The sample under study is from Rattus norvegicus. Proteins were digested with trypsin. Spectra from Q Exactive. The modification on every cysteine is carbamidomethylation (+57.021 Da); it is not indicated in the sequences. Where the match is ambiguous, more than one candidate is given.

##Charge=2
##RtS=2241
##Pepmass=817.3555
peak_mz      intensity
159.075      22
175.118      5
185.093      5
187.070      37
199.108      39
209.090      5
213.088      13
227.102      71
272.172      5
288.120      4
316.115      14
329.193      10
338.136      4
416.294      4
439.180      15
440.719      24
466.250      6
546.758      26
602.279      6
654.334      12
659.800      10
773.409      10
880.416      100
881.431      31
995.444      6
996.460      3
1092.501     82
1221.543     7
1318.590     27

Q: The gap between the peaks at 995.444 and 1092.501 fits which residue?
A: A gap of 97.057 fits proline (P), residue mass 97.053.

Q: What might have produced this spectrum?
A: DAEPEPDPESTHGPR 0.99

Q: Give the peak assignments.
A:
m/z 880.42: y8+
m/z 1092.50: y10+
m/z 227.10: internal-EP
m/z 199.11: internal-EP-CO
m/z 187.07: b2+
m/z 1318.59: y12+
m/z 546.76: y10++
m/z 440.72: y8++
m/z 159.08: a2+
m/z 439.18: internal-PEPD
m/z 316.12: b3+
m/z 213.09: internal-PD
m/z 654.33: y6+
m/z 659.80: y12++
m/z 329.19: y3+
m/z 1221.54: y11+
m/z 995.44: y9+
m/z 602.28: y11-H2O++
m/z 466.25: y4+
m/z 272.17: y2+
m/z 185.09: internal-PD-CO
m/z 209.09: internal-EP-H2O
m/z 175.12: y1+
m/z 288.12: a3+

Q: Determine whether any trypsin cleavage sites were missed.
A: Zero missed sites.

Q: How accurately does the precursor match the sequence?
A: The theoretical m/z is 817.3581, which gives an error of -3.1 ppm.